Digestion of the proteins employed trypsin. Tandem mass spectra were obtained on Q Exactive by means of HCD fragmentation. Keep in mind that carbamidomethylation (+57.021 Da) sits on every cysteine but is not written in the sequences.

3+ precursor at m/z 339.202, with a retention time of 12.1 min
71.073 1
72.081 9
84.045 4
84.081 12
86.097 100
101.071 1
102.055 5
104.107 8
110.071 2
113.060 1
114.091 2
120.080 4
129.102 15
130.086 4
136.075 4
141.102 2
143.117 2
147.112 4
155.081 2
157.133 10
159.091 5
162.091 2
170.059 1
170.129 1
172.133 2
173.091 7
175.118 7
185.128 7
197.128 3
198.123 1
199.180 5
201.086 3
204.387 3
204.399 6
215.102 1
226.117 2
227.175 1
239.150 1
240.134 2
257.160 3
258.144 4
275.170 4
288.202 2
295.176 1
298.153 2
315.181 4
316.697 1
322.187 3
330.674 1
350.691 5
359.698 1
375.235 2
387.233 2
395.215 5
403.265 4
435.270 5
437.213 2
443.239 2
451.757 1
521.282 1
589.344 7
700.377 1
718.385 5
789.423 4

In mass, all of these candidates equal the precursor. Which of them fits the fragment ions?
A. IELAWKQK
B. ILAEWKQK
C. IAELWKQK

The answer is B, ILAEWKQK. Matching b and y ions: 7 for A, 11 for B and 7 for C.

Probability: 0.99
Fragment matches:
mz,ion
86.097,immonium L/I
129.102,y1-H2O
84.081,immonium K-NH3
157.133,int. LA-CO
173.091,int. AE-CO
185.128,int. LA
589.344,y4
199.180,a2
159.091,immonium W
395.215,y6²⁺
718.385,y5
102.055,immonium E
350.691,y5-H2O²⁺
258.144,y2-NH3
275.170,y2
789.423,y6
315.181,int. WK
403.265,y3
147.112,y1
130.086,y1-NH3
84.045,immonium E-H2O
257.160,y2-H2O
201.086,int. AE
443.239,y7-NH3²⁺
240.134,y5³⁺
451.757,y7²⁺
295.176,y4²⁺
227.175,b2
101.071,immonium Q
700.377,y5-H2O
359.698,y5²⁺